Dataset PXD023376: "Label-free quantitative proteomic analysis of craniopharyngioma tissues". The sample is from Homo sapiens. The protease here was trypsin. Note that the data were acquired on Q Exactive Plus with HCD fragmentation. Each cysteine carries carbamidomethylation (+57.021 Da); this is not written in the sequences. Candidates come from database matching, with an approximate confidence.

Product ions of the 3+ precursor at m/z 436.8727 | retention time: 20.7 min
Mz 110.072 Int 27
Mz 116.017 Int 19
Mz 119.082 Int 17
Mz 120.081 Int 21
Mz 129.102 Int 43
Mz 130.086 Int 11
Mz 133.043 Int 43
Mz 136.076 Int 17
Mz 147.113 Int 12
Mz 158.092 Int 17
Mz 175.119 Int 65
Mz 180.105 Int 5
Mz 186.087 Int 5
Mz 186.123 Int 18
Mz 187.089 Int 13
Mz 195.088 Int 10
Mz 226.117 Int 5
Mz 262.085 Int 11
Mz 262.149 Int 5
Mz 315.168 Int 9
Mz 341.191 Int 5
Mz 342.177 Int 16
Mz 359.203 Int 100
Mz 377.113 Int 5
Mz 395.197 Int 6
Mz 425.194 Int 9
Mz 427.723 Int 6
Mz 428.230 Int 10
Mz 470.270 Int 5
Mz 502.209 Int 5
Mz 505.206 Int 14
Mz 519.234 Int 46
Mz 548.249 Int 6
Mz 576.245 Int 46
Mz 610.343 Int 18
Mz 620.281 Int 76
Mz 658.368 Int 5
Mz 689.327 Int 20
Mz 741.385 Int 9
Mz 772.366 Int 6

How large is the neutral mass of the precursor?
1307.596 Da. Working: subtract the proton mass 1.00728 from the m/z, then multiply by 3.

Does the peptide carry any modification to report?
No, nothing to report.

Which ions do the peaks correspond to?
175.119: y1, 262.149: y2, 359.203: y3, 180.105: y3++, 519.234: y4, 620.281: y5, 505.206: b4, 576.245: b5, 689.327: b6, 158.092: y1-NH3, 341.191: y3-H2O, 342.177: y3-NH3, 502.209: y4-NH3, 226.117: b2-H2O, 772.366: b7-H2O, 548.249: a5, 262.085: int TC, 377.113: int DTC, 133.043: Imm-C(cam)

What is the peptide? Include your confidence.
KDTCALTCPSR (99%)

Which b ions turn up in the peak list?
b4, b5 and b6.

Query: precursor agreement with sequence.
The calculated m/z comes out at 436.8727, for an error of 0.0 ppm.

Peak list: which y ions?
y1, y2, y3, y4 and y5.